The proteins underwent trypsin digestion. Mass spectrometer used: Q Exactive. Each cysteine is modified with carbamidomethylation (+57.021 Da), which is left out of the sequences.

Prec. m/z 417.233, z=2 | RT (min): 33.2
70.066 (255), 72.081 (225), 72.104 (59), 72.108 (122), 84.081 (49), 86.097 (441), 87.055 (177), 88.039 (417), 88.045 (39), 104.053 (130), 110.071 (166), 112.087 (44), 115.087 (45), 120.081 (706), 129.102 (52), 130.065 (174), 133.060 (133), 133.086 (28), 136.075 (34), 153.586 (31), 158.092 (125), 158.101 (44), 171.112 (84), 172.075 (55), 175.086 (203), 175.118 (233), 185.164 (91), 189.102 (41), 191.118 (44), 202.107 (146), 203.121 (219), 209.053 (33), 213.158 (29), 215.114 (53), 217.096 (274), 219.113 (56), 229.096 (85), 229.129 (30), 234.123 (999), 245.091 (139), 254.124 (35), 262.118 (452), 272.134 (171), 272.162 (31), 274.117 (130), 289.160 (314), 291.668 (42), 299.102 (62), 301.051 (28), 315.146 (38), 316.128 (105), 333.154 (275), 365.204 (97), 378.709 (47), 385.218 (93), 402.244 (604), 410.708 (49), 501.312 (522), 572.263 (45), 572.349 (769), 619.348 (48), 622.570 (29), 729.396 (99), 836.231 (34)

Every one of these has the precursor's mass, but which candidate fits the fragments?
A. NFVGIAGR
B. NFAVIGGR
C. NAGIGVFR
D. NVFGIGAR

The answer is B, NFAVIGGR. Count of matched b and y ions: 3 for A, 7 for B, 1 for C and 1 for D.

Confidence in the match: very high
Marked peaks: immonium V at 72.08, immonium L/I at 86.10, a1 at 87.06, immonium R-NH3 at 112.09, immonium F at 120.08, y1-NH3 at 158.09, internal AV at 171.11, y1 at 175.12, internal VI-CO at 185.16, internal FA-CO at 191.12, internal VI at 213.16, y2-NH3 at 215.11, internal FA at 219.11, a2 at 234.12, b2-NH3 at 245.09, b2 at 262.12, y3-NH3 at 272.13, y3 at 289.16, b3-H2O at 315.15, b3-NH3 at 316.13, b3 at 333.15, y4-NH3 at 385.22, y4 at 402.24, y5 at 501.31, y6 at 572.35